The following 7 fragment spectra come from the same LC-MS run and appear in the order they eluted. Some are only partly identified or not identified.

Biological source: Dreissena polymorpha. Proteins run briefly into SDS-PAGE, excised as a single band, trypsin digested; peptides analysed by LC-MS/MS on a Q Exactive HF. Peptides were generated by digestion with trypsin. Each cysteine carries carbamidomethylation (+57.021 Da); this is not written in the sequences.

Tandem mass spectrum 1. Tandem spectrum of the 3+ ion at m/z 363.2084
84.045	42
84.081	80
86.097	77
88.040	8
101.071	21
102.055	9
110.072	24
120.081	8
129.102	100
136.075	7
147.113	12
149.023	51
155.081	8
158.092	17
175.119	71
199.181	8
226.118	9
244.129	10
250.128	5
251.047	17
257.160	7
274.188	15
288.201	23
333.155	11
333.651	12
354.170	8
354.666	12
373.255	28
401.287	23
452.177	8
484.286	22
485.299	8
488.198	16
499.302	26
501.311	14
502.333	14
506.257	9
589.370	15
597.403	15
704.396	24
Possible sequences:
- PGTKDSTLIR (0.99)
From protein: Annexin (DPMN_098065, A0A9D4R6A9) | Protein positions: 271-280 | Order taken from the database: P1-G2, T3-K4
What each peak is: 84.081 -> imm K-NH3; 86.097 -> imm L/I; 175.119 -> y1; 704.396 -> y6; 288.201 -> y2; 401.287 -> y3; 158.092 -> y1-NH3; 589.370 -> y5; 502.333 -> y4; 88.040 -> imm D; 155.081 -> b2; 250.128 -> b5^2

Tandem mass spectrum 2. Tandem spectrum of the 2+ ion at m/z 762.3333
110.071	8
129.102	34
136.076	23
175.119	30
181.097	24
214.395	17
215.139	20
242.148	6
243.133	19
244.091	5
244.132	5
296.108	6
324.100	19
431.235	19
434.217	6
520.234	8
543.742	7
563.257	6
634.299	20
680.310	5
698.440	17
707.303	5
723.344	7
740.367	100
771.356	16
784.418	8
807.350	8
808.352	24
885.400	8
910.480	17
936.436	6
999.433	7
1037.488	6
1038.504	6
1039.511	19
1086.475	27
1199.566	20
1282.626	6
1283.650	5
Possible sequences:
- YCLSNNHAECVR picked at isotope +1 (0.99)
From protein: Ion transport domain-containing protein (DPMN_183522, A0A9D4DJ49) | Protein positions: 617-628 | Order taken from the database: Y1-C2, C10-V11
What each peak is: 175.119 -> y1; 1086.475 -> y9; 136.076 -> imm Y; 1199.566 -> y10; 634.299 -> y5; 324.100 -> b2; 771.356 -> y6; 885.400 -> y7; 110.071 -> imm H; 999.433 -> y8; 543.742 -> y9^2; 434.217 -> y3; 563.257 -> y4; 296.108 -> a2

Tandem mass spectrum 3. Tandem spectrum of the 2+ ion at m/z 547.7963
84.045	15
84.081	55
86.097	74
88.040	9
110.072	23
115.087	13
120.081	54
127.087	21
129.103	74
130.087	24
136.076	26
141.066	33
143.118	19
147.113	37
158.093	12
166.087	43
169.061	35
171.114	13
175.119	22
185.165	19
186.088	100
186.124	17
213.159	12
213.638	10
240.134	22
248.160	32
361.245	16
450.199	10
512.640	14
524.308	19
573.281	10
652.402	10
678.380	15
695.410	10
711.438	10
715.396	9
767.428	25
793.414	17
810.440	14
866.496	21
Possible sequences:
- ANVDK[Carbamyl]YITK (0.90)
Order taken from the database: A1-N2
What each peak is: 186.088 -> b2; 86.097 -> imm L/I; 129.103 -> y1-H2O; 84.081 -> imm K-NH3; 147.113 -> y1; 169.061 -> b2-NH3; 248.160 -> y2; 136.076 -> imm Y; 130.087 -> y1-NH3; 524.308 -> y4; 793.414 -> y6-NH3; 361.245 -> y3; 678.380 -> y5-NH3; 810.440 -> y6; 158.093 -> a2; 450.199 -> int(DK[Carbamyl]Y); 695.410 -> y5; 88.040 -> imm D

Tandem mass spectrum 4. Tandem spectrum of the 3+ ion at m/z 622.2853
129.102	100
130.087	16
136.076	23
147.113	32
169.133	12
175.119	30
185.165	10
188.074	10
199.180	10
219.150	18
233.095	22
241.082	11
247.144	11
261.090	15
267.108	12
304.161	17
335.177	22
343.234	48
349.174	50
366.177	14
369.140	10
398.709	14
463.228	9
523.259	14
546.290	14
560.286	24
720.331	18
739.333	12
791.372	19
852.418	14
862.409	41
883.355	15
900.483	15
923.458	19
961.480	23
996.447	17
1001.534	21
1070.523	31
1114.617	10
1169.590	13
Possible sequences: not identified

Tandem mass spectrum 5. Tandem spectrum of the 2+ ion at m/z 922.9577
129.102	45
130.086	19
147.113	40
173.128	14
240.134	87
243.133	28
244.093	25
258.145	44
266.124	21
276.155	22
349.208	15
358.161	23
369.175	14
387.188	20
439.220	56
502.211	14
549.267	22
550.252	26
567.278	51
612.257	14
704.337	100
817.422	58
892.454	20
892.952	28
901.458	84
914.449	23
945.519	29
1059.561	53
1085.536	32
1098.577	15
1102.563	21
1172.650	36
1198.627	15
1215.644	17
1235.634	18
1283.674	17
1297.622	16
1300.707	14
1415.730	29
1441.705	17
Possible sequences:
- GSLEDQLNK[Carbamyl]LHQYEK (0.80)
What each peak is: 704.337 -> y5; 240.134 -> b3-H2O; 817.422 -> y6; 439.220 -> y3; 567.278 -> y4; 129.102 -> y1-H2O; 258.145 -> b3; 147.113 -> y1; 1085.536 -> y8-NH3; 243.133 -> int(LE); 550.252 -> y4-NH3; 244.093 -> int(DQ); 358.161 -> int(LED); 914.449 -> p-NH3^2; 276.155 -> y2; 549.267 -> y4-H2O; 1102.563 -> y8; 266.124 -> int(HQ); 387.188 -> b4; 130.086 -> y1-NH3; 1215.644 -> y9; 1441.705 -> y11-NH3; 1198.627 -> y9-NH3; 502.211 -> b5; 612.257 -> b6-H2O; 369.175 -> b4-H2O

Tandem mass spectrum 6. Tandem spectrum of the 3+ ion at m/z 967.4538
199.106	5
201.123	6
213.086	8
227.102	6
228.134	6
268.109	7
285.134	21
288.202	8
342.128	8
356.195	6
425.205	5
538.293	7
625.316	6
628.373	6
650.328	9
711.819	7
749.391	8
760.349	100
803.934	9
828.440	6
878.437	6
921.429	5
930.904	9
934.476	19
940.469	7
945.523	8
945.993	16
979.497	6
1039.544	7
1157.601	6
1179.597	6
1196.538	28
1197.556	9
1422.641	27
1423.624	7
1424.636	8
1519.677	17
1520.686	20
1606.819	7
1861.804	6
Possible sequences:
- IEEQLAQQVPDEPPEGCTEVTCTLR picked at isotope +1 (0.90)
From protein: FAS-associated factor 1 (DPMN_084905, A0A9D4BJT8) | Protein positions: 583-607 | Order taken from the database: I1-Q8, P10-E12, P14-E15, G16-C17, T21-T23, L24-R25
What each peak is: 760.349 -> y13^2; 1196.538 -> y10; 1422.641 -> y12; 1520.686 -> y13 13C; 1519.677 -> y13; 650.328 -> y5; 930.904 -> y16^2; 342.128 -> int(PDE); 213.086 -> int(PD); 288.202 -> y2; 749.391 -> y6; 940.469 -> b8; 1039.544 -> b9; 711.819 -> y12^2; 878.437 -> y7; 228.134 -> int(QV); 979.497 -> y8; 227.102 -> int(EP); 201.123 -> int(VT); 356.195 -> int(QQV); 199.106 -> int(EP-CO)

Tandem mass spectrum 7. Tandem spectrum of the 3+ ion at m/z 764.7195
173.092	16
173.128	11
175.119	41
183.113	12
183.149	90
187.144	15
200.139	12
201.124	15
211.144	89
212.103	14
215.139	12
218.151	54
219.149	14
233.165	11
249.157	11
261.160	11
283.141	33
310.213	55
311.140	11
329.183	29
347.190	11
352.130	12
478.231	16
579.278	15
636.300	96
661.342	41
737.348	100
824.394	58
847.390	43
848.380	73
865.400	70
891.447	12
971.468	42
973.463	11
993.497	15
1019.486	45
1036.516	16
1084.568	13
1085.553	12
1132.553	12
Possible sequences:
- TAPIVYGMYFLK[Carbamyl]QTGTMEAK (0.70)
What each peak is: 737.348 -> y7; 636.300 -> y6; 183.149 -> int(PI-CO); 211.144 -> int(PI); 848.380 -> y8-NH3; 865.400 -> y8; 824.394 -> y14^2; 310.213 -> int(PIV); 218.151 -> y2; 1019.486 -> y9-NH3; 847.390 -> y8-H2O; 283.141 -> int(YF-CO); 329.183 -> y3-H2O; 173.092 -> b2; 1036.516 -> y9; 478.231 -> y4; 201.124 -> y2-NH3; 579.278 -> y5; 352.130 -> int(YGM); 1132.553 -> y10-NH3; 200.139 -> y2-H2O; 347.190 -> y3; 233.165 -> int(FL-CO); 973.463 -> b17^2; 261.160 -> int(FL); 311.140 -> int(YF)